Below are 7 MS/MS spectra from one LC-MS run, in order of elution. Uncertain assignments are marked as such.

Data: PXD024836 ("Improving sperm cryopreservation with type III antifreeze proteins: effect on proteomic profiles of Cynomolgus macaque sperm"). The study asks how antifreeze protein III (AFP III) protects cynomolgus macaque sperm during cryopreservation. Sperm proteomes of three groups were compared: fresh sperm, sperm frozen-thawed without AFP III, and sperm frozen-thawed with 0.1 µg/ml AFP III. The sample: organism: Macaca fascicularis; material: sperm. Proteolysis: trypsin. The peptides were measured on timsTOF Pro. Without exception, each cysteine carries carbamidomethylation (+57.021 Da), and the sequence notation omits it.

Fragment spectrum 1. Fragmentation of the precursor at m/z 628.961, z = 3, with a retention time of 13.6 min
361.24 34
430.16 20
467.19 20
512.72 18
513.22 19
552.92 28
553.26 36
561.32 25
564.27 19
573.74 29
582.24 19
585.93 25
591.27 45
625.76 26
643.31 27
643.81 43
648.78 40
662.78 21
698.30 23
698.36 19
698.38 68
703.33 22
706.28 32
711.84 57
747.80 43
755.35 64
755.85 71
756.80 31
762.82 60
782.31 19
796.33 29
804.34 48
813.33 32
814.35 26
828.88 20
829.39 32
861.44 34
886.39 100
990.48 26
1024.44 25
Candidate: no peptide assigned

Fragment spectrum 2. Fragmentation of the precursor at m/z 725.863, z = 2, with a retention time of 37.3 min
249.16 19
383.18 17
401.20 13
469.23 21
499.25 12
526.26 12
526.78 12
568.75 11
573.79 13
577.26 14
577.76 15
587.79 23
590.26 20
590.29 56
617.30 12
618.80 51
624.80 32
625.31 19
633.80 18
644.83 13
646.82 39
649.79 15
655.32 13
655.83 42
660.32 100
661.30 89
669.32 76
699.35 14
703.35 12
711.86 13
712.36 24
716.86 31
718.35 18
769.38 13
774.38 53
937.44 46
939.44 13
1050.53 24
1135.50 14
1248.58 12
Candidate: none found

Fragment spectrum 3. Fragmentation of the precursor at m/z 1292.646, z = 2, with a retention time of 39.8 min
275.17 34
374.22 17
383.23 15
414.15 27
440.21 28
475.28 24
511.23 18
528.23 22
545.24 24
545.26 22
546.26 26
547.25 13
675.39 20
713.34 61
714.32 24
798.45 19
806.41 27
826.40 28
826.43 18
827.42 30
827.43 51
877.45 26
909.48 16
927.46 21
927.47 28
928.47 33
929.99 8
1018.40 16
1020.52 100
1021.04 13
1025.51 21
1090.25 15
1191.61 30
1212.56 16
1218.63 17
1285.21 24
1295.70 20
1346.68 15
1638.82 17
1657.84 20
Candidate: DSTQIPAITPQSQPATADSTVTVQK
Certainty: fairly confident, 90%
Alternative assignments: none
Annotation:
- y2, 275.17
- b4-H2O, 414.15
- y4, 475.28
- b5-NH3, 528.23
- b5, 545.26
- y6, 675.39
- b7, 713.34
- b8, 826.43
- y8, 877.45
- b9, 927.47
- y20^2, 1020.52
- y23^2, 1191.61
- y16, 1657.84

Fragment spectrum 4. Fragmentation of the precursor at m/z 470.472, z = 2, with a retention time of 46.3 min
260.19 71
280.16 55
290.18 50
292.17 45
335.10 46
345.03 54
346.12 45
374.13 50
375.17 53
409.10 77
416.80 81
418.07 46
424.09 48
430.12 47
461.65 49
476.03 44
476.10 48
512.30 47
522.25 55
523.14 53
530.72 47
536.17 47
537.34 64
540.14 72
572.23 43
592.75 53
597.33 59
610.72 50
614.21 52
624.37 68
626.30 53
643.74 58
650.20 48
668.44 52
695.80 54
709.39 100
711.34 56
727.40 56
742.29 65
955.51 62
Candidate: no peptide assigned

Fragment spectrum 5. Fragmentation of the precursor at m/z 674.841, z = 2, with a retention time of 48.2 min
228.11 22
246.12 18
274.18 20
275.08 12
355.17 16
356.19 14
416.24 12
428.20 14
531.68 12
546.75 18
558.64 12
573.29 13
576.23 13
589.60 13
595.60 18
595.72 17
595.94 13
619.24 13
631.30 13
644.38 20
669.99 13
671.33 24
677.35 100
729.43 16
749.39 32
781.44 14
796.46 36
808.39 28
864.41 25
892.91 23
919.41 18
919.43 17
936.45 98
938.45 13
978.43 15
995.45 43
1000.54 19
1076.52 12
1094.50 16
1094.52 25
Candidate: unassigned

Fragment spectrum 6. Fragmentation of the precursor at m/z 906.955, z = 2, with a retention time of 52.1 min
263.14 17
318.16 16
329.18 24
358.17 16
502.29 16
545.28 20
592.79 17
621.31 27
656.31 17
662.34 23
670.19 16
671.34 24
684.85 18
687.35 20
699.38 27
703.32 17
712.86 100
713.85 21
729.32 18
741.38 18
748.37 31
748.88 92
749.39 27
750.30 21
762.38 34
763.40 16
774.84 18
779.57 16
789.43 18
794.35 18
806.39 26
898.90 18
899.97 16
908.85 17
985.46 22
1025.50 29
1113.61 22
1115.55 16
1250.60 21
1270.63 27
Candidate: unidentified

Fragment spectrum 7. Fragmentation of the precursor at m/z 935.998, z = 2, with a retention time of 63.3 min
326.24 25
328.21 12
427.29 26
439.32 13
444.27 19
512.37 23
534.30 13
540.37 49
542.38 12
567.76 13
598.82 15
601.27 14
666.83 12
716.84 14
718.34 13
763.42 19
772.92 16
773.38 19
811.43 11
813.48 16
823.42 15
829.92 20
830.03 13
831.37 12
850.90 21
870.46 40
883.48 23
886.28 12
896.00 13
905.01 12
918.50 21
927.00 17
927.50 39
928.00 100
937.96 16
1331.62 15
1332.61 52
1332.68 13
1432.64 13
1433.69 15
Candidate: VILITPTPLCETAWEK
Certainty: leaning, 65%
Alternative assignments: something else, doubtful, 35%
Annotation:
- b3, 326.24
- a5, 512.37
- b5, 540.37
- y12^2, 716.84
- y13^2, 773.38
- y14^2, 829.92
- parent-H2O^2, 927.00
- y11, 1331.62